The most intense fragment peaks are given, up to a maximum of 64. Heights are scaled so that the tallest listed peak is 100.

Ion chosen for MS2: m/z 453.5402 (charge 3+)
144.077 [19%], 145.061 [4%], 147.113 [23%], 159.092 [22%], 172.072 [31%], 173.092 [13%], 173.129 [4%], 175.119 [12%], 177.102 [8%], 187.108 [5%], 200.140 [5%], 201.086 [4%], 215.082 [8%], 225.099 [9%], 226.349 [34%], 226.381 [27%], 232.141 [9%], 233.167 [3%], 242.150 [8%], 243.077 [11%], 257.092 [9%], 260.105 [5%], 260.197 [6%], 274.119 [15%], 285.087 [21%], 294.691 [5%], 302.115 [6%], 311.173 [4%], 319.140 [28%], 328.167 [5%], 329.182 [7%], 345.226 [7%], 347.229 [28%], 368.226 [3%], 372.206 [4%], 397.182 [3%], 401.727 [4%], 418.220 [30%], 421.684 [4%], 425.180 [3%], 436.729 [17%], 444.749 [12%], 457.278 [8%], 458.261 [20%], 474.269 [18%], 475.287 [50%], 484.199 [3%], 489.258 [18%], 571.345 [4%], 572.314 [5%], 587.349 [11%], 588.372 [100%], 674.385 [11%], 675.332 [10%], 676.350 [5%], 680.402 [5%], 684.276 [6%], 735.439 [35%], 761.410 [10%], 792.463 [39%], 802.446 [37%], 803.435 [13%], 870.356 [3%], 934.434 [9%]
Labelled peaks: {"y1 +R": 175.119, "y2 +G": 232.141, "y3 +W": 418.220, "y4 +A": 489.258, "y5 +W": 675.332, "y7 +MQ": 934.434, "b2 +AE": 201.086, "b4 +SH": 425.180, "b6 +MQ": 684.276, "b7 +W": 870.356, "a2": 173.092, "a4": 397.182, "immonium W": 159.092}
Best candidate: AESHMQWAWGR
Certainty: 99%
Elemental formula: C60H83N19O16S; Monoisotopic mass: 1357.5986 Da; Share of listed intensity explained: 16%; Bond coverage: 7 of 10; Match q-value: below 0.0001; Source protein: Phosphatidate phosphatase LPIN3 (LPIN3, Q9BQK8); Order not shown by the fragments: A1-E2, S3-H4, M5-Q6
Likely interfering peptide: NGFIQSLK (2+), giving y1 147.113, b2 172.072, y2 260.197, b3 319.140, y3 347.229, y4 475.287, y5 588.372, y6 735.439, y7 792.463

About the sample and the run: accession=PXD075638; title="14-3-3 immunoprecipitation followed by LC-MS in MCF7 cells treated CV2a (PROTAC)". Sample organism: Homo sapiens. Conditions of this sample: strain: MCF7; material: cells; extract: pan-14-3-3 immunoprecipitation. Protein digestion was performed with trypsin. Fragment spectra were generated by HCD and measured on Orbitrap Exploris 480.